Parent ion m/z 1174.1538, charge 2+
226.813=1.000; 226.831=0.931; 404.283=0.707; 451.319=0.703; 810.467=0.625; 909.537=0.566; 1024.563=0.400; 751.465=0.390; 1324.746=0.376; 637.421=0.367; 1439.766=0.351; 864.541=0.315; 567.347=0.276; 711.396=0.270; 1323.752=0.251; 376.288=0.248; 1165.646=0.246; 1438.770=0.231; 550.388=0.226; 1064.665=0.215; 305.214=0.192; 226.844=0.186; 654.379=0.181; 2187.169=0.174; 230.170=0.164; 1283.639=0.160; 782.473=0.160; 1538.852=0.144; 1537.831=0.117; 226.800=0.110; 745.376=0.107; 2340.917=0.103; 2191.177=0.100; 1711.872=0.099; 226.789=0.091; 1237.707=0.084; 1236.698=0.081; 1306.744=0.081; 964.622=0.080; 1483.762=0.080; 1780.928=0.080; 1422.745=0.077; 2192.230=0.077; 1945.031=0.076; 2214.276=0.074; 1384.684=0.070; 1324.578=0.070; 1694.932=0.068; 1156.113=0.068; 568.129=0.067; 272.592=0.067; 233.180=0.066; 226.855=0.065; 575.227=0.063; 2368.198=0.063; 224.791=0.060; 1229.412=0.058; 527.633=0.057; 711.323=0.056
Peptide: (tmtpro)-VYSGVVN(deam)SGDTVLNSVK(tmtpro) (confidence 0.99)
PTMs: a TMTpro tag on the N-terminus, deamidation on N7 and a TMTpro tag on K17
Chemical formula: C91[13C]14H173N21[15N]4O34
Theoretical neutral mass: 2346.2928 Da
Precursor mass error: +0.1 ppm
Matched intensity: 63%
Cleavages seen: 15 of 16
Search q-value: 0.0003
Peaks accounted for:
226.813=1.000 [?]; 226.831=0.931 [?]; 404.283=0.707 [b1+]; 451.319=0.703 [y1+]; 810.467=0.625 [b5+]; 909.537=0.566 [b6+]; 1024.563=0.400 [b7+]; 751.465=0.390 [y4+]; 1324.746=0.376 [y10+ M+1]; 637.421=0.367 [y3+]; 1439.766=0.351 [y11+ M+1]; 864.541=0.315 [y5+]; 567.347=0.276 [b2+]; 711.396=0.270 [b4+]; 1323.752=0.251 [y10+]; 376.288=0.248 [a1+]; 1165.646=0.246 [prec-NH3++]; 1438.770=0.231 [y11+]; 550.388=0.226 [y2+]; 1064.665=0.215 [y7+]; 305.214=0.192 [cleaved tag]; 226.844=0.186 [?]; 654.379=0.181 [b3+]; 2187.169=0.174 [?]; 230.170=0.164 [?]; 1283.639=0.160 [b10+]; 782.473=0.160 [a5+]; 1538.852=0.144 [?]; 1537.831=0.117 [y12+]; 226.800=0.110 [?]; 745.376=0.107 [?]; 2340.917=0.103 [?]; 2191.177=0.100 [?]; 1711.872=0.099 [?]; 226.789=0.091 [?]; 1237.707=0.084 [y9+ M+1]; 1236.698=0.081 [y9+]; 1306.744=0.081 [?]; 964.622=0.080 [?]; 1483.762=0.080 [b12+]; 1780.928=0.080 [?]; 1422.745=0.077 [?]; 2192.230=0.077 [?]; 1945.031=0.076 [?]; 2214.276=0.074 [?]; 1384.684=0.070 [b11+]; 1324.578=0.070 [?]; 1694.932=0.068 [?]; 1156.113=0.068 [?]; 568.129=0.067 [?]; 272.592=0.067 [?]; 233.180=0.066 [?]; 226.855=0.065 [?]; 575.227=0.063 [?]; 2368.198=0.063 [?]; 224.791=0.060 [?]; 1229.412=0.058 [?]; 527.633=0.057 [?]; 711.323=0.056 [?]

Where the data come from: Digestion: trypsin. Source instrument: Orbitrap Fusion Lumos.